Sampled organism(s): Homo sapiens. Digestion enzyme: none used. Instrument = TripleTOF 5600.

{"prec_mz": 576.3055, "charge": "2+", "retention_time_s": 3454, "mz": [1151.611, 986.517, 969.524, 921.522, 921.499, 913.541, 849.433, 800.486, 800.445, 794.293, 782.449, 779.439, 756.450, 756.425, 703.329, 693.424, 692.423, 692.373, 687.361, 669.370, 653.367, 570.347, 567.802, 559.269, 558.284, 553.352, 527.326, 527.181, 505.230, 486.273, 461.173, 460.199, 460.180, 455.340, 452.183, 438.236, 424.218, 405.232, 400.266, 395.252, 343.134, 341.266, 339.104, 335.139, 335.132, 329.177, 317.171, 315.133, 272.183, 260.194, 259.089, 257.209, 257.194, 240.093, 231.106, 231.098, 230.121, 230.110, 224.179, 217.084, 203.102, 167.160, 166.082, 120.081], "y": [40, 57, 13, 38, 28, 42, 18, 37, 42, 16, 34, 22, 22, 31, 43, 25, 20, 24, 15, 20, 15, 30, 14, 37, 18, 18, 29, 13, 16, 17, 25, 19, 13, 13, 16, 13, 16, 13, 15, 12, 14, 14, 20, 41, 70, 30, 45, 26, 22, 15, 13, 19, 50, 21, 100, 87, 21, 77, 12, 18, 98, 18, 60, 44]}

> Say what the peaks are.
[(120.081, "F immonium"), (166.082, "y(1)"), (203.102, "a(2)"), (231.098, "b(2)"), (329.177, "internal-TQV"), (460.199, "b(4)"), (559.269, "b(5)"), (567.802, "parent-NH3++"), (669.370, "b(6)-H2O"), (687.361, "b(6)"), (692.423, "y(5)"), (782.449, "b(7)-H2O"), (800.445, "b(7)"), (921.522, "y(7)"), (986.517, "b(8)")]

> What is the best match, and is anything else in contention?
TETQVKIWF
Estimated probability: 99%